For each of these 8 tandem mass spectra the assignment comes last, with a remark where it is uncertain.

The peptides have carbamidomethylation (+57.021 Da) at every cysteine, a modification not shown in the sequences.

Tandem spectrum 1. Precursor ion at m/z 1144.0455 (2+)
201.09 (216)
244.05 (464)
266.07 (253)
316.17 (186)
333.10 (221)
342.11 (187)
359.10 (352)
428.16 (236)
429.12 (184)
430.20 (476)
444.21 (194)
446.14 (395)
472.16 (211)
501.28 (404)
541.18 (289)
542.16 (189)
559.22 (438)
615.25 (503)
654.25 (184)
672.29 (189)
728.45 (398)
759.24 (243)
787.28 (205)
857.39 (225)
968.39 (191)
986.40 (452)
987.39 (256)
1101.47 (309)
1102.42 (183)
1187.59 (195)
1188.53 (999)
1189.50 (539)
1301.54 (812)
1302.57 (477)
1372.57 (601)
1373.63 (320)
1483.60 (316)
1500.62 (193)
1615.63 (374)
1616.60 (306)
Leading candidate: LSDQDLDQALSDEELNAFQK(+8.01)
Assignment confidence: 0.99
Calculated mass: 2286.0743 Da; Mass error: +0.9 ppm
Peak labels: 201.09: b2 | 266.07: y2-NH3 | 316.17: b3 | 430.20: y3 | 444.21: b4 | 501.28: y4 | 541.18: b5-H2O | 559.22: b5 | 615.25: y5 | 654.25: b6-H2O | 672.29: b6 | 728.45: y6 | 759.24: a7 | 787.28: b7 | 857.39: y7 | 968.39: b9-H2O | 986.40: b9 or y8 | 1101.47: y9 | 1102.42: y9 isotope | 1188.53: y10 | 1189.50: y10 isotope | 1301.54: y11 or b12 | 1372.57: y12 | 1373.63: y12 isotope | 1500.62: y13 | 1615.63: y14 | 1616.60: y14 isotope

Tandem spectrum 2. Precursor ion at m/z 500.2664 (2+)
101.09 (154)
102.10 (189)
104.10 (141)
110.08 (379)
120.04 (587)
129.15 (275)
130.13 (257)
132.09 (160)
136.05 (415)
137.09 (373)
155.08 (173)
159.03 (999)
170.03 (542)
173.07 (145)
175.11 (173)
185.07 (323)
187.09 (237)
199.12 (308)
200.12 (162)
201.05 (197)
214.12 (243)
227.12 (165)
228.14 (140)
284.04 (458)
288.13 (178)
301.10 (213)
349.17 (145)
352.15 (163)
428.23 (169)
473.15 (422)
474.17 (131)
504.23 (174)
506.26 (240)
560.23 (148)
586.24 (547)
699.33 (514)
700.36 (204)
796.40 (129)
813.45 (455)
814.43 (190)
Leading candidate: WNLLNSSR(+10.01)
Assignment confidence: 0.99
Calculated mass: 998.5173 Da; Mass error: +0.9 ppm
Peak labels: 185.07: y1 | 284.04: b2-NH3 | 301.10: b2 | 473.15: y4 | 474.17: y4 isotope | 586.24: y5 | 699.33: y6 | 700.36: y6 isotope | 796.40: y7-NH3 | 813.45: y7 | 814.43: y7 isotope

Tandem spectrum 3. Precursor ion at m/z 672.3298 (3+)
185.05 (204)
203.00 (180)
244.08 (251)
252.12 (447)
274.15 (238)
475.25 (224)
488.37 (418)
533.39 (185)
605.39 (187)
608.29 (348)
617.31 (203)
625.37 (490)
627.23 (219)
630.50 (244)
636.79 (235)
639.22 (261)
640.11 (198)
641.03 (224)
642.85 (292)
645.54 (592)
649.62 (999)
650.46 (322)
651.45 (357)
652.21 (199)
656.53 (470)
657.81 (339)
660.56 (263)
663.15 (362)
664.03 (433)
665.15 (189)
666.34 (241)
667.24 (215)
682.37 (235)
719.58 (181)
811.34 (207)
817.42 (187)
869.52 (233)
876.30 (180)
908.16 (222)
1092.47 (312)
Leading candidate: unknown

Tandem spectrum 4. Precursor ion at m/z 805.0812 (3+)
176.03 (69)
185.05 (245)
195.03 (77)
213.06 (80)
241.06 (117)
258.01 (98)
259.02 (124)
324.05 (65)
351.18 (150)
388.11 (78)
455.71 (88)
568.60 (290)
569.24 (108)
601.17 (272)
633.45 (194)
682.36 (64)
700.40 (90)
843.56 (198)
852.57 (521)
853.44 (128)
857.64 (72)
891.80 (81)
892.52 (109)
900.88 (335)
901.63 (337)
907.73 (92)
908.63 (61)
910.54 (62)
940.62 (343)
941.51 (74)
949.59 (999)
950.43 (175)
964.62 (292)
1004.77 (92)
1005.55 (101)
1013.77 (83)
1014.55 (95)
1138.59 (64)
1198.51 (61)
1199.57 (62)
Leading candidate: unassigned

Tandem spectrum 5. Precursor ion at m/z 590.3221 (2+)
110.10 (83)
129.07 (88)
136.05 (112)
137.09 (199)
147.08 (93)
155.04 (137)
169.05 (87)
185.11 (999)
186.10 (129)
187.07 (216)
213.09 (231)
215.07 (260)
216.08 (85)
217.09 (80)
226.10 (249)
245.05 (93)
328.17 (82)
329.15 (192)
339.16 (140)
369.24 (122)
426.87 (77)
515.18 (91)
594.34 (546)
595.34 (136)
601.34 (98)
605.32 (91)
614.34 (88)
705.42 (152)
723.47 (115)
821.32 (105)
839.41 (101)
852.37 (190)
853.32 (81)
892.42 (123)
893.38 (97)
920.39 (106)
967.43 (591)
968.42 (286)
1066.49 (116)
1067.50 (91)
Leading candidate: LVDEEPQLTK(+8.01)
Assignment confidence: 0.99
Calculated mass: 1178.6274 Da; Mass error: +1.9 ppm
Peak labels: 137.09: y1-H2O | 155.04: y1 | 185.11: a2 | 213.09: b2 | 328.17: b3 | 369.24: y3 | 426.87: y7++ | 594.34: y5 | 595.34: y5 isotope | 723.47: y6 | 852.37: y7 | 853.32: y7 isotope | 967.43: y8 | 968.42: y8 isotope | 1066.49: y9 | 1067.50: y9 isotope

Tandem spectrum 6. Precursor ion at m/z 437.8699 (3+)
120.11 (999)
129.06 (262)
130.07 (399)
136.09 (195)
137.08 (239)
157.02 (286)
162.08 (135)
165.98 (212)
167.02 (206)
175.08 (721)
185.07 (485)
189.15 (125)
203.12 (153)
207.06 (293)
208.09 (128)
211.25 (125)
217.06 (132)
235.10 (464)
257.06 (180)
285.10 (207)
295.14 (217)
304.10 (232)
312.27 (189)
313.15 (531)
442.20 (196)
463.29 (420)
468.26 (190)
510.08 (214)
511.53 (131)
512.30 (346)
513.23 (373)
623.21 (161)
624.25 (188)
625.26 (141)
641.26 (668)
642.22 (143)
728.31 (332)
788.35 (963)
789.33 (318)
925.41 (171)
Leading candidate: DSSPHFQAEQR(+10.01)
Assignment confidence: 0.99
Calculated mass: 1310.5879 Da; Mass error: -0.0 ppm
Peak labels: 120.11: imm(F) | 157.02: y2++ | 175.08: a2 | 185.07: y1 | 203.12: b2 | 257.06: y4++ | 295.14: y2-H2O | 312.27: y5-H2O++ | 313.15: y2 | 442.20: y3 | 463.29: y7++ | 511.53: y8++ | 513.23: y4 | 624.25: y5-NH3 | 641.26: y5 | 642.22: y5 isotope | 788.35: y6 | 789.33: y6 isotope | 925.41: y7

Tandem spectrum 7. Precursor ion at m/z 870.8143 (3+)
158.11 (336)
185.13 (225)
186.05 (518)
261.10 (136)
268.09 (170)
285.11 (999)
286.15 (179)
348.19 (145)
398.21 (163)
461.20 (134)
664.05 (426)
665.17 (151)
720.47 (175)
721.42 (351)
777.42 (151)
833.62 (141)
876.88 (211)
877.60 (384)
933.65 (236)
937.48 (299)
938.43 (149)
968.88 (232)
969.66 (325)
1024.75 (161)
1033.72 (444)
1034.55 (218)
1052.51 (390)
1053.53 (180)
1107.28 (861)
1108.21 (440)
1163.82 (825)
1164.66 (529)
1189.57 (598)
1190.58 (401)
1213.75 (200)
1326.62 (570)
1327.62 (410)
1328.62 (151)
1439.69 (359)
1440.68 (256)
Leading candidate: NAVLFEAISLIIHHDSEPNLLVR(+10.01)
Assignment confidence: 0.99
Calculated mass: 2609.4205 Da; Mass error: +0.2 ppm
Peak labels: 158.11: a2 | 185.13: y1 | 186.05: b2 | 268.09: b3-NH3 | 285.11: b3 | 398.21: b4 | 664.05: y11++ | 720.47: y12++ | 721.42: y6 | 777.42: y13++ | 833.62: y14++ | 876.88: y15++ | 933.65: y16++ | 937.48: y8 | 938.43: y8 isotope | 968.88: y17++ | 1024.75: y18-H2O++ | 1033.72: y18++ | 1052.51: y9 | 1053.53: y9 isotope | 1107.28: y19++ | 1163.82: y20++ | 1189.57: y10 | 1190.58: y10 isotope | 1213.75: b22++ | 1326.62: y11 | 1327.62: y11 isotope | 1439.69: y12 | 1440.68: y12 isotope

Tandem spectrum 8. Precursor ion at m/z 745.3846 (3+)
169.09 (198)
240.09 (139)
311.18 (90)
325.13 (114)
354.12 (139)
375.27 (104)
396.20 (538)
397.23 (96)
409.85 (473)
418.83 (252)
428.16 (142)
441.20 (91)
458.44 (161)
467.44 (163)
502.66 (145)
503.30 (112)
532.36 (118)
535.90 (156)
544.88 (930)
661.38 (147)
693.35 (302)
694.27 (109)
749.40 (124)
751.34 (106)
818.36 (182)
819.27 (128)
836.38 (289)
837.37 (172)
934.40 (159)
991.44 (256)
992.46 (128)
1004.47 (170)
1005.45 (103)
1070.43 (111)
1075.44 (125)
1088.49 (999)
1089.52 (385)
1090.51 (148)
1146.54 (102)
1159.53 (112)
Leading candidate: APVQPQQSPAAAPGGTDEK(+8.01)PSGK(+8.01)
Assignment confidence: 0.98
Calculated mass: 2233.1310 Da; Mass error: +0.4 ppm
Peak labels: 169.09: b2 | 240.09: a3 | 311.18: b6++ | 375.27: b7++ | 396.20: y4 or b4 | 418.83: b8++ | 532.36: y5 | 535.90: y11-H2O++ | 544.88: y11++ | 661.38: y6 | 749.40: b7 | 818.36: b8-H2O | 836.38: b8 | 837.37: b8 isotope | 934.40: y9 | 991.44: y10 | 992.46: y10 isotope | 1004.47: b10 | 1005.45: b10 isotope | 1075.44: b11 | 1088.49: y11 | 1089.52: y11 isotope | 1146.54: b12 | 1159.53: y12

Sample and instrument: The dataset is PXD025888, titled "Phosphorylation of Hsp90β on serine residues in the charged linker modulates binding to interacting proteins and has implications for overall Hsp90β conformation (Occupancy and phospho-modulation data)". The sample comes from Homo sapiens. Data acquired on Orbitrap Fusion. Fragment m/z values are accurate only to about 0.5.